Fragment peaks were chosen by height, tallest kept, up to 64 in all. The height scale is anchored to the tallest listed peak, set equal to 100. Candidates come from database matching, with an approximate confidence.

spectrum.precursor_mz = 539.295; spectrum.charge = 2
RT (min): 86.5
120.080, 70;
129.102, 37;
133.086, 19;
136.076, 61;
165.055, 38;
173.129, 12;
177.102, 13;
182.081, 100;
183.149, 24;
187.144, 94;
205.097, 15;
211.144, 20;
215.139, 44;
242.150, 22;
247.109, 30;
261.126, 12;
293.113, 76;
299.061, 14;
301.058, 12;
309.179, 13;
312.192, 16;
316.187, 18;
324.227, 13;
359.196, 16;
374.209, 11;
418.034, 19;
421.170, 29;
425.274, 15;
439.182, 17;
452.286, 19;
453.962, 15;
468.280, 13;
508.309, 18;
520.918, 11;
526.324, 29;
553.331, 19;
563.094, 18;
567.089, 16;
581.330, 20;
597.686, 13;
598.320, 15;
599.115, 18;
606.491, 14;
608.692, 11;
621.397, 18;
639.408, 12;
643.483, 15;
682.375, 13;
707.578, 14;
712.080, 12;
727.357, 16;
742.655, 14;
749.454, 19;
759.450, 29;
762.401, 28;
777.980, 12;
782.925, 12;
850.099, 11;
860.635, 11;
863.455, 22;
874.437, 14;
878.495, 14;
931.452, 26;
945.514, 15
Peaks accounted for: 182.081 [y(1) +Y], 439.182 [y(3) +QE], 762.401 [y(6) +PII], 863.455 [y(7) +T], 215.139 [b(2) +TL], 316.187 [b(3) +T], 526.324 [b(5) +PI], 639.408 [b(6) +I], 293.113 [y(2)-H2O], 421.170 [y(3)-H2O], 508.309 [b(5)-H2O], 621.397 [b(6)-H2O], 749.454 [b(7)-H2O], 878.495 [b(8)-H2O], 187.144 [a(2)], 183.149 [int PI-CO], 211.144 [int PI], 242.150 [int IQ], 312.192 [int LTP], 324.227 [int PII], 425.274 [int LTPI], 452.286 [int PIIQ], 581.330 [int PIIQE], 136.076 [imm Y]
Peptide: TLTPIIQEY
Confidence in the match: 0.99
Molecular formula: C50H80N10O16; Theoretical neutral mass: 1076.5754 Da; Explained intensity: 51%; Bonds covered: 5 of 8; Protein: Programmed cell death protein 4 (PDCD4, Q53EL6); Taxon: Homo sapiens

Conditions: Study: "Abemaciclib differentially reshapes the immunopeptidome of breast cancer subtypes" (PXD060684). Biological source: Homo sapiens. The sample: strain: CAMA-1; material: cell line; health: breast adenocarcinoma (HR+); treatment: abemaciclib. Proteolytic digestion was not part of the sample preparation. Note that the instrument was LTQ FT.